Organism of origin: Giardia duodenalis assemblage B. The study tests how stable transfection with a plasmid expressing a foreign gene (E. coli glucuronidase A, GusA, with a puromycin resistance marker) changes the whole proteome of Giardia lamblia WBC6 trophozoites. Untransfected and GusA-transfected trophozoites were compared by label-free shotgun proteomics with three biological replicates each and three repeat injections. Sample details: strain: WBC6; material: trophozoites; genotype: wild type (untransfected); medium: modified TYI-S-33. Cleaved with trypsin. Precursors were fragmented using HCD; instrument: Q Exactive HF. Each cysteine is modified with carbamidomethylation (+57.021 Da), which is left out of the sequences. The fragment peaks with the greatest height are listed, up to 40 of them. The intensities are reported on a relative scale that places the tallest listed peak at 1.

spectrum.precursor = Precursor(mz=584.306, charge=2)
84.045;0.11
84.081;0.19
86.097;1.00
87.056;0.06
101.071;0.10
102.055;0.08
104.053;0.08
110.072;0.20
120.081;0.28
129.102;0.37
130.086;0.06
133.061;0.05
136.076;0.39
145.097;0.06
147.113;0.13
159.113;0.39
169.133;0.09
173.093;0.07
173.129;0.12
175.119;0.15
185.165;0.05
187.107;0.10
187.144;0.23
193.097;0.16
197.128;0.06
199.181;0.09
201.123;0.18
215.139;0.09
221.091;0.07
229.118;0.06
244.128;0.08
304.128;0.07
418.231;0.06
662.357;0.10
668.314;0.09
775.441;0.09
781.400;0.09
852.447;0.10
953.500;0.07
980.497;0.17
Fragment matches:
147.11  y_1
418.23  y_4
662.36  y_6
775.44  y_7
221.09  b_2
129.10  y_1-H2O
130.09  y_1-NH3
304.13  b_3-H2O
193.10  a_2
84.05  immonium E-H2O
84.08  immonium K-NH3
86.10  immonium L/I
102.06  immonium E
104.05  immonium M
136.08  immonium Y
Matches:
#1 GYTALMLAAEK: very strong, 99%
PTMs: none | Chemical formula: C52H86N12O16S | Intensity explained: 49% | Backbone bonds with an ion: 5 of 10 | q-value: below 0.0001 | Organism: Giardia duodenalis | Precursor neutral mass: 1166.597 Da | Order not shown by the fragments: G1-Y2, T3-A4, M6-L7, A8-E10
Likely interfering peptide: SVGAALNMTFR, charge 2, m/z 583.80; its peaks: y_1 175.12, b_2 187.11, b_3 244.13, y_6 781.40, y_7 852.45, y_9 980.50